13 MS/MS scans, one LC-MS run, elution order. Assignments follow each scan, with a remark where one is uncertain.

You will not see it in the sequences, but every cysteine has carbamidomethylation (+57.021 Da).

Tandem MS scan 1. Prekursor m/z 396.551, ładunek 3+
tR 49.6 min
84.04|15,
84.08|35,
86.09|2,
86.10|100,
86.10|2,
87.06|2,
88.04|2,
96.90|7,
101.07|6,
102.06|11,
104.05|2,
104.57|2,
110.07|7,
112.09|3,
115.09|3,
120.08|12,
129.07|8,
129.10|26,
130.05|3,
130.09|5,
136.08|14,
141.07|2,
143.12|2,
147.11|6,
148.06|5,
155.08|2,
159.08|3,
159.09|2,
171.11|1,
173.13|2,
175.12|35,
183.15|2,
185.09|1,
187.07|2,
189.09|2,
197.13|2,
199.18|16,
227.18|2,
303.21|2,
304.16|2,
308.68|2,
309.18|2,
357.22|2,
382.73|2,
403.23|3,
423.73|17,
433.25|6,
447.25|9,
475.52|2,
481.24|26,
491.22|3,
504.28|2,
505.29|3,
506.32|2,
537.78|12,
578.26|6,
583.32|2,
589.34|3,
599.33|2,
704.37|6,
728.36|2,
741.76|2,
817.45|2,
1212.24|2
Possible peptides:
- IIDTEGRVER, probability 95%
Explained peaks: 175.12 y1 | 304.16 y2 | 403.23 y3 | 308.68 y5^2 | 423.73 y7^2 | 481.24 y8^2 | 537.78 y9^2 | 227.18 b2 | 599.33 y5-NH3 | 728.36 y6-NH3 | 199.18 a2 | 159.08 internal EG-CO | 187.07 internal EG | 84.04 imm(E-H2O) | 86.10 imm(L/I) | 88.04 imm(D) | 102.06 imm(E) | 112.09 imm(R-NH3)

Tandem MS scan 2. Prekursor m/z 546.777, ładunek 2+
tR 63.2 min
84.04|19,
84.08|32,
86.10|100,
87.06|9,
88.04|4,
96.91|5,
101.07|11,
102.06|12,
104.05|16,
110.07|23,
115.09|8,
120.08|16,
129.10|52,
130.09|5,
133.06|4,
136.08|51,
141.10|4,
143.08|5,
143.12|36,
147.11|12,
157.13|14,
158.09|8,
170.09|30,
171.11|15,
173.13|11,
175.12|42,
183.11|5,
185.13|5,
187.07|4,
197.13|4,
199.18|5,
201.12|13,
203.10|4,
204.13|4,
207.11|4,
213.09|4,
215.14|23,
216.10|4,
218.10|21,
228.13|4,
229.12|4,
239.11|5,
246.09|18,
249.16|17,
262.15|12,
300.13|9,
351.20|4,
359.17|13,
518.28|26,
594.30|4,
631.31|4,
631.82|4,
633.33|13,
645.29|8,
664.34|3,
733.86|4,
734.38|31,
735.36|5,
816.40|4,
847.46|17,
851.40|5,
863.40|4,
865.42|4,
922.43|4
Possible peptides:
- NMLTTNATAR, probability 50%
Explained peaks: 175.12 y1 | 633.33 y6 | 734.38 y7 | 847.46 y8 | 246.09 b2 | 359.17 b3 | 158.09 y1-NH3 | 87.06 a1 | 218.10 a2 | 86.10 imm(L/I) | 104.05 imm(M)

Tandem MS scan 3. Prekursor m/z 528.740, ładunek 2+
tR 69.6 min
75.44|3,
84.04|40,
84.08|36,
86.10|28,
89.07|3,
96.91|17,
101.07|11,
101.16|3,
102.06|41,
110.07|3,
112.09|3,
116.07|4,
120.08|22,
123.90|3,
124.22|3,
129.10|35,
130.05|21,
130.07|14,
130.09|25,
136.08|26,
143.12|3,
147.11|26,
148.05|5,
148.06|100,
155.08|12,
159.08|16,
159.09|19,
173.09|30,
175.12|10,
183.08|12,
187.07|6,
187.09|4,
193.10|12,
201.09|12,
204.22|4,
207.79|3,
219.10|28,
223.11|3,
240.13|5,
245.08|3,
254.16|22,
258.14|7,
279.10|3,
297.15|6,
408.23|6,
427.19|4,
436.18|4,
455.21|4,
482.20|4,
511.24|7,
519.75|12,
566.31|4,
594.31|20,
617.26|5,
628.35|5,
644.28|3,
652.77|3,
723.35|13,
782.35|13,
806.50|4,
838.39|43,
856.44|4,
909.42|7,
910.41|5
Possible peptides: unidentified

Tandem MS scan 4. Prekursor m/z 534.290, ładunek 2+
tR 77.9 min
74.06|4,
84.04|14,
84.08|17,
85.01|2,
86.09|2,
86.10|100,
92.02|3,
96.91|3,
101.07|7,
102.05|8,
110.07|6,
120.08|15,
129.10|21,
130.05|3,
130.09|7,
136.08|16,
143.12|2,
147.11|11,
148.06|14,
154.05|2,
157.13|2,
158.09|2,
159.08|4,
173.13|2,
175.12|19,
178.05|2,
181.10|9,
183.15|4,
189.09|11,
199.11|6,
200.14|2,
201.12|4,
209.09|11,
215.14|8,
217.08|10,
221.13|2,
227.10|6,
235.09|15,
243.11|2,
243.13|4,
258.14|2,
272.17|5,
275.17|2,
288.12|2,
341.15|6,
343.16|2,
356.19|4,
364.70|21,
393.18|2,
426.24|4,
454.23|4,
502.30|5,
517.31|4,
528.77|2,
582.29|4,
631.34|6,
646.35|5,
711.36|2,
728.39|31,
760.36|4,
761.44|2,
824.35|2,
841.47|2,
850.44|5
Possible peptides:
- EPLPENLQK, probability 95%
Explained peaks: 147.11 y1 | 275.17 y2 | 502.30 y4 | 631.34 y5 | 728.39 y6 | 364.70 y6^2 | 841.47 y7 | 227.10 b2 | 129.10 y1-H2O | 130.09 y1-NH3 | 258.14 y2-NH3 | 711.36 y6-NH3 | 356.19 y6-NH3^2 | 209.09 b2-H2O | 102.05 a1 | 199.11 a2 | 341.15 internal PEN | 454.23 internal LPEN | 582.29 internal PENLQ | 84.04 imm(E-H2O) | 84.08 imm(K-NH3) | 86.10 imm(L/I) | 101.07 imm(Q)

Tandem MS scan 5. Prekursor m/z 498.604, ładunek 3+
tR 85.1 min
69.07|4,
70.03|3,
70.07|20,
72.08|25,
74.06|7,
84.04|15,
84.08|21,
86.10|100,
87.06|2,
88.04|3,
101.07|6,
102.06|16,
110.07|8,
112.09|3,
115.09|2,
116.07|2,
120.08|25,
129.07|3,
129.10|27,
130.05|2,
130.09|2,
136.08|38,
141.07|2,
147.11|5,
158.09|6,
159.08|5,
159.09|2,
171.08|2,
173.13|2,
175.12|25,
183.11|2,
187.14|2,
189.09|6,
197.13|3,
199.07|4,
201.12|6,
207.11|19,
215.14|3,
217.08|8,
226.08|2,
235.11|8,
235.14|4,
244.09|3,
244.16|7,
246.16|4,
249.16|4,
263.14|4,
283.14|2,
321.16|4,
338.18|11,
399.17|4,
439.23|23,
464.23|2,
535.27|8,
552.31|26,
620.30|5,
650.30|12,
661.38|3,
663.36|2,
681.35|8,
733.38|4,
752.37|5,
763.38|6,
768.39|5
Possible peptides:
- LKENIGASELTYR, probability 95%
Explained peaks: 175.12 y1 | 338.18 y2 | 439.23 y3 | 552.31 y4 | 681.35 y5 | 768.39 y6 | 158.09 y1-NH3 | 321.16 y2-NH3 | 101.07 internal GA-CO | 129.07 internal GA | 141.07 internal AS-H2O | 159.08 internal AS | 187.14 internal LT-CO | 189.09 internal SE-CO | 197.13 internal LT-H2O | 199.07 internal SE-H2O | 215.14 internal LT | 217.08 internal SE | 226.08 internal EN-H2O | 244.09 internal EN | 74.06 imm(T) | 84.04 imm(E-H2O) | 84.08 imm(K-NH3) | 86.10 imm(L/I) | 87.06 imm(N) | 102.06 imm(E) | 112.09 imm(R-NH3) | 136.08 imm(Y)

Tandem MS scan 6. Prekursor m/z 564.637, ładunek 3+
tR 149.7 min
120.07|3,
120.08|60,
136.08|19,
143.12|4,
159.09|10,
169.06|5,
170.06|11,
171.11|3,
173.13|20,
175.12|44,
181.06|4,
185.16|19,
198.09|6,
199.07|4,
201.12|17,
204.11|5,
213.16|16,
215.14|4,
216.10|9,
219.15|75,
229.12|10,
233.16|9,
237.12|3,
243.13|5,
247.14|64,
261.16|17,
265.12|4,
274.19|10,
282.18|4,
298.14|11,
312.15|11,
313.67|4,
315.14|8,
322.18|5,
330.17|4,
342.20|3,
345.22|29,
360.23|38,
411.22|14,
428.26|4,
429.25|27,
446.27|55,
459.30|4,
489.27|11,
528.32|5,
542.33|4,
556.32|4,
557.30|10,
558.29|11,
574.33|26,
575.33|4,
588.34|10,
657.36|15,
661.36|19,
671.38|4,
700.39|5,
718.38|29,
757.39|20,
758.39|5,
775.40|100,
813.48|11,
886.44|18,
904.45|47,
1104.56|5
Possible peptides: unknown

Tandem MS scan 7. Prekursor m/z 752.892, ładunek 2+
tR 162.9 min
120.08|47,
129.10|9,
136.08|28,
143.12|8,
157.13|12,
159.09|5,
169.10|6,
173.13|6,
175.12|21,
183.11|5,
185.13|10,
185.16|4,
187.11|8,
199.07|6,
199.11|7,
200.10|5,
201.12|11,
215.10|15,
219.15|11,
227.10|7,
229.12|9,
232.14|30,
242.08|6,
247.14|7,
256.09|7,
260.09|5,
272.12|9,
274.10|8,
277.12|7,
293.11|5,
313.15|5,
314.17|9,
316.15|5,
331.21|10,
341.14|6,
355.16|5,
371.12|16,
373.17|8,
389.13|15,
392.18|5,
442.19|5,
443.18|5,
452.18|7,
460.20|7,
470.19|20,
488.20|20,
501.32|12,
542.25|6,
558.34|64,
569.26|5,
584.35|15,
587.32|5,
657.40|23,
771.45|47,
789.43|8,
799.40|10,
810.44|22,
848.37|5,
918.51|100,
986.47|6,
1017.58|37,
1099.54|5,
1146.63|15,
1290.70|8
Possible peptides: none found

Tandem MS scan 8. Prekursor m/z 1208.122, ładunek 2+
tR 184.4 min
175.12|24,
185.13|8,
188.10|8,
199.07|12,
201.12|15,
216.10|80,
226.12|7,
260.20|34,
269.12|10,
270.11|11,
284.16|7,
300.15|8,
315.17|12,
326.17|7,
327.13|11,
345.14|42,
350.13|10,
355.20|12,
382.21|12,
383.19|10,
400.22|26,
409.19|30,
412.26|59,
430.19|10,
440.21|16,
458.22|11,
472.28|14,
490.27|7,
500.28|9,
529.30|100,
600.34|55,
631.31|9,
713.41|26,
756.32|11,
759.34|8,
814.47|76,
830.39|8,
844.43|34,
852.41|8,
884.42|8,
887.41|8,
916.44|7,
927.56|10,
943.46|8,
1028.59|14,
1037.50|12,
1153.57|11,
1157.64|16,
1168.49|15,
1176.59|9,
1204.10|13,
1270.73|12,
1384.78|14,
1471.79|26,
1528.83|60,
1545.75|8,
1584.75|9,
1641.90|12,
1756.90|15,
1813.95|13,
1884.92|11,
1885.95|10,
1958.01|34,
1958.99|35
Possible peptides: no peptide assigned

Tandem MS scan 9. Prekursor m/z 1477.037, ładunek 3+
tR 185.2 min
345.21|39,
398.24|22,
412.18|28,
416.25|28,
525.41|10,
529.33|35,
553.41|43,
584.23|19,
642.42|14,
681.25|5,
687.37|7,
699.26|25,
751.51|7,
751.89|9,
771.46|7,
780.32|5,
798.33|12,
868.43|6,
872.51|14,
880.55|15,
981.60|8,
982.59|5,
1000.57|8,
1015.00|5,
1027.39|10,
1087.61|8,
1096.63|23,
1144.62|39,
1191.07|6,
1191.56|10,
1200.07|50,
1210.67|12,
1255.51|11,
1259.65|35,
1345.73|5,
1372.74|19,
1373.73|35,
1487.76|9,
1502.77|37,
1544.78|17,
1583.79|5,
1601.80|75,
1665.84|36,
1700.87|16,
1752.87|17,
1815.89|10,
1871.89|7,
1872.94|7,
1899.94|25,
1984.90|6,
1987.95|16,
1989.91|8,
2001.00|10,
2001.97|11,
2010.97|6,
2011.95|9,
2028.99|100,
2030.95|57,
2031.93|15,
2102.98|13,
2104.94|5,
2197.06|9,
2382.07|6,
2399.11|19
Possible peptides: unassigned

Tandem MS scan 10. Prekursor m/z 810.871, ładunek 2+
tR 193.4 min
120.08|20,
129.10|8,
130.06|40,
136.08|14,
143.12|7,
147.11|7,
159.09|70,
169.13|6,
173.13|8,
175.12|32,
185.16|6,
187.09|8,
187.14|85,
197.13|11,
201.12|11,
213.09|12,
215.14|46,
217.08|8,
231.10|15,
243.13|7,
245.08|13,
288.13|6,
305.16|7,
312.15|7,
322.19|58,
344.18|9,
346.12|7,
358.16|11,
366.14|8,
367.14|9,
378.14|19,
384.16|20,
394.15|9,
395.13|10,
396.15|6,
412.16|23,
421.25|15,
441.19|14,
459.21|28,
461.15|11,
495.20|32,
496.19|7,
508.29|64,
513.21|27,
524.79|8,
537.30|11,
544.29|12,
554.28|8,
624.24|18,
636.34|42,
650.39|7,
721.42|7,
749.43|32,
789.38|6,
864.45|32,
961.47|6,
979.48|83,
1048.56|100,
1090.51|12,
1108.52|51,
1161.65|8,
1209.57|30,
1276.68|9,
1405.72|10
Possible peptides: unknown

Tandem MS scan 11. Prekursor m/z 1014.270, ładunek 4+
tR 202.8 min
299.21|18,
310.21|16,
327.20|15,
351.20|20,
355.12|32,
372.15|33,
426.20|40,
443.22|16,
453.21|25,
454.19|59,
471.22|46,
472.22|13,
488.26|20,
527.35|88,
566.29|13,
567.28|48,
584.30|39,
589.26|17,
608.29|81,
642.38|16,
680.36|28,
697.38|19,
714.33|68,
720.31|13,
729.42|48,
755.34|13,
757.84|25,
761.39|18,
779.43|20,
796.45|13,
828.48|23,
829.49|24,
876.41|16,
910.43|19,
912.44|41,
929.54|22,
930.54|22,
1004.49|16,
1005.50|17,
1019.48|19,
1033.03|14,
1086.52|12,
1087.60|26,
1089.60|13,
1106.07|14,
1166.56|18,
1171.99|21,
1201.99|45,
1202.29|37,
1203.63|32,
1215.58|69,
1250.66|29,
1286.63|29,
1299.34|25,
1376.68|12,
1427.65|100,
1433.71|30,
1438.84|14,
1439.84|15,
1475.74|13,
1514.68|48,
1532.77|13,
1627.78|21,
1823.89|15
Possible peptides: not identified

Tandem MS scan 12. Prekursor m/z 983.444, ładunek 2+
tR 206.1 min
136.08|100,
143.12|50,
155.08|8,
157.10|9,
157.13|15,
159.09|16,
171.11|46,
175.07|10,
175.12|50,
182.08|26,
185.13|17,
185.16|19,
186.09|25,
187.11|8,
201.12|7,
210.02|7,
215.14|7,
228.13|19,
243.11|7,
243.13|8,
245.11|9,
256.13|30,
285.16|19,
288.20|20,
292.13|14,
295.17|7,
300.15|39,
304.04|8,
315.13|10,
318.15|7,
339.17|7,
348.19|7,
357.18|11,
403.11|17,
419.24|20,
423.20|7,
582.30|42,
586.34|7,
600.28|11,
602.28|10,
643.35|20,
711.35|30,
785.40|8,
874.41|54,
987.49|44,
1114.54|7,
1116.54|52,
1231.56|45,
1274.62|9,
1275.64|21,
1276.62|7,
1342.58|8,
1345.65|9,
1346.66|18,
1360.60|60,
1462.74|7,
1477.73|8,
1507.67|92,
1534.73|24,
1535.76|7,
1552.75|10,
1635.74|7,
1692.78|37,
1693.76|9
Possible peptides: none found

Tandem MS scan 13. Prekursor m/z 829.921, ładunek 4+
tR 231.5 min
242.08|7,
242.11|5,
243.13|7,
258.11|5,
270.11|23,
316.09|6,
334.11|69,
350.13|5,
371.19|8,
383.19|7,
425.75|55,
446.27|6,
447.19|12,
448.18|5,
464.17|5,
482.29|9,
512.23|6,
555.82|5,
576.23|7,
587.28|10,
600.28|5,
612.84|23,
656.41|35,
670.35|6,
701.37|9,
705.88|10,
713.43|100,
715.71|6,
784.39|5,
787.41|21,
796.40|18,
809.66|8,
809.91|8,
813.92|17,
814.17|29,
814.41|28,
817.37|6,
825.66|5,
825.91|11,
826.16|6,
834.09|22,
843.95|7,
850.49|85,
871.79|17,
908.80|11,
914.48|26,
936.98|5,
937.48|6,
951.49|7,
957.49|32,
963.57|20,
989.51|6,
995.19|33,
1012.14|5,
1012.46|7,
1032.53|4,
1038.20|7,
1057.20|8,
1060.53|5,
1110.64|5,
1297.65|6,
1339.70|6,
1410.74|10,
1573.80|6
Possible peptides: no confident match

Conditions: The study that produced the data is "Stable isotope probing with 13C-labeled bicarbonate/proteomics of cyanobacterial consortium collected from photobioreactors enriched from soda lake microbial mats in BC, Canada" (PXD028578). The biological source of the sample is Phormidium sp. OSCR. Stable isotope probing with 13C-bicarbonate combined with metaproteomics was used to follow carbon transfer from the cyanobacterium Candidatus Phormidium alkaliphilum to heterotrophic members of an alkaliphilic soda-lake consortium. Cultures from a stirred photobioreactor received 2% 13C bicarbonate under a 16:8 h light:dark cycle. Samples were taken initially and at the end of each day and night over two days. Cell pellets lysed in SDT buffer with bead beating and heating; FASP tryptic digestion; nanoLC on 50 cm PepMap C18 column, 260 min gradient, Q Exactive Plus Orbitrap; 13C/12C of peptides by Calis-p. Recorded for this sample: material: cell pellet; treatment: 13C-bicarbonate (2% 13C); setting: stirred photobioreactor, 16:8 h light:dark. The peptides result from digestion with trypsin. Note that fragmentation was by HCD.